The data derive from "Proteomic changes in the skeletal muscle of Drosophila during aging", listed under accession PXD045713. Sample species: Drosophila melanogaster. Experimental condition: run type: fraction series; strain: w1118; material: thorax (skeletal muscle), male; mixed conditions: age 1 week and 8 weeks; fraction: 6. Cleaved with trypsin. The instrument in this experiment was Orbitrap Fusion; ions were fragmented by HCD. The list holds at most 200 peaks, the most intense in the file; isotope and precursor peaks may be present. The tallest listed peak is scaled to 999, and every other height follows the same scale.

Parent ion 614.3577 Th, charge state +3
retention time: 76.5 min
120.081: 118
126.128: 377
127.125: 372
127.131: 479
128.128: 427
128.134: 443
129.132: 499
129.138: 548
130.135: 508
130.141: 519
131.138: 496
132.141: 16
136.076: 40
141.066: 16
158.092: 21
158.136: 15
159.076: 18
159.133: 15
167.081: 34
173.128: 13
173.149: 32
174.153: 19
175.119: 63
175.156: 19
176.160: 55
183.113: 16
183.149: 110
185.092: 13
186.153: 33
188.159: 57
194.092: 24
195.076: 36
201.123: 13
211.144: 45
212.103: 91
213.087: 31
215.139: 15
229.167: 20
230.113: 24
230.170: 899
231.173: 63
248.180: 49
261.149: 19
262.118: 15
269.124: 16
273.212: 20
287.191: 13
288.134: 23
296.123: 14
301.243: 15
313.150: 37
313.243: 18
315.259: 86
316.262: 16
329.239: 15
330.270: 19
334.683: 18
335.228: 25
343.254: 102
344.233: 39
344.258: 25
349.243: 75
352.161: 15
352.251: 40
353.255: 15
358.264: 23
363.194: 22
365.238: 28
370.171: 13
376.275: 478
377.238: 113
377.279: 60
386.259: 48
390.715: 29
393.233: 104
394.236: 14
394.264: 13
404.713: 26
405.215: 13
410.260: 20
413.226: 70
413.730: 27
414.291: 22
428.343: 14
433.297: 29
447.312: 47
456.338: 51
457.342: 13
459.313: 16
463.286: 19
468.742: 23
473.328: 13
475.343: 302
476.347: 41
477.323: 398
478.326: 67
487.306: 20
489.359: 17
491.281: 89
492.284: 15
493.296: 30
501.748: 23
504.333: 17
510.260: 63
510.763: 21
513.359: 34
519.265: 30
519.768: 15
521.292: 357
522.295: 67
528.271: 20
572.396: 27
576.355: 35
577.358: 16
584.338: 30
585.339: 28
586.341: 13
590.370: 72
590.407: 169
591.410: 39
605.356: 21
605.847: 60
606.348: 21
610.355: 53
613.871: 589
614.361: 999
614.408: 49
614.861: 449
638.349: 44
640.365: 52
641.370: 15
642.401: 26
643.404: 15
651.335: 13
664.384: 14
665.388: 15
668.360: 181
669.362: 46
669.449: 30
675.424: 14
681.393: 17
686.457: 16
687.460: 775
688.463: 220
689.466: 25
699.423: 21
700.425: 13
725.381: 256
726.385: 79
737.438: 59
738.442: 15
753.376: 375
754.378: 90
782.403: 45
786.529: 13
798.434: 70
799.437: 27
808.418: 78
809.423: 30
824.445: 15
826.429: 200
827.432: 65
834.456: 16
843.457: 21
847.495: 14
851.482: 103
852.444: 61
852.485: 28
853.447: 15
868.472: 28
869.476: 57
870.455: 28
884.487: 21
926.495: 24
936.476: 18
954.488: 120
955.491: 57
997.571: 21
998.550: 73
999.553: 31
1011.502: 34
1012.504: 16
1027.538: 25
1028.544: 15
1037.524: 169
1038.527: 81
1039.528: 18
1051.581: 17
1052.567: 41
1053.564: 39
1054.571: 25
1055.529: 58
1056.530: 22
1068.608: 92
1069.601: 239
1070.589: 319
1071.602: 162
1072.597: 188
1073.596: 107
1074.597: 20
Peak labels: 376.275 (y1 +K[+229.1629]), 477.323 (y2 +T), 590.407 (y3 +L), 687.460 (y4 +P), 344.233 (y4++), 786.529 (y5 +V), 393.233 (b1 +[+229.1629]-Y), 521.292 (b2 +Q), 668.360 (b3 +F), 725.381 (b4 +G), 826.429 (b5 +T), 954.488 (b6 +Q), 1055.529 (b7 +T), 358.264 (y1-H2O), 459.313 (y2-H2O), 572.396 (y3-H2O), 287.191 (y3-NH3++), 669.449 (y4-H2O), 335.228 (y4-H2O++), 651.335 (b3-NH3), 808.418 (b5-H2O), 936.476 (b6-H2O), 1037.524 (b7-H2O), 365.238 (a1), 493.296 (a2), 640.365 (a3), 798.434 (a5), 926.495 (a6), 1027.538 (a7), 141.066 (internal GT-H2O), 159.076 (internal GT), 173.128 (internal TV-CO), 183.113 (internal TV-H2O), 183.149 (internal PL-CO), 201.123 (internal TV), 211.144 (internal PL), 212.103 (internal TQ-H2O), 215.139 (internal LT), 230.113 (internal TQ), 120.081 (Imm-F), 136.076 (Imm-Y), 230.170 (whole tag), 126.128 (tag reporter), 127.125 (tag reporter), 127.131 (tag reporter), 128.128 (tag reporter), 128.134 (tag reporter), 129.132 (tag reporter), 129.138 (tag reporter), 130.135 (tag reporter), 130.141 (tag reporter), 131.138 (tag reporter), 132.141 (tag reporter iso1), 231.173 (whole tag iso1), 377.279 (y1 iso1), 394.236 (b1 iso1), 478.326 (y2 iso1), 522.295 (b2 iso1), 591.410 (y3 iso1), 641.370 (a3 iso1), 669.362 (b3 iso1), 688.463 (y4 iso1), 689.466 (y4 iso2), 726.385 (b4 iso1), 799.437 (a5 iso1), 809.423 (b5-H2O iso1), 827.432 (b5 iso1), 955.491 (b6 iso1), 1028.544 (a7 iso1), 1038.527 (b7-H2O iso1), 1039.528 (b7-H2O iso2), 1056.530 (b7 iso1)
Plausible peptides:
1. [+229.1629]-YQFGTQTVPLTK[+229.1629] - 0.99
Modifications: a TMT 6/10/11-plex tag on the N-terminus and a TMT 6/10/11-plex tag on K12
Calculated mass: 1840.0500 Da
Explained intensity: 59%
Backbone bonds with an ion: 11 of 11
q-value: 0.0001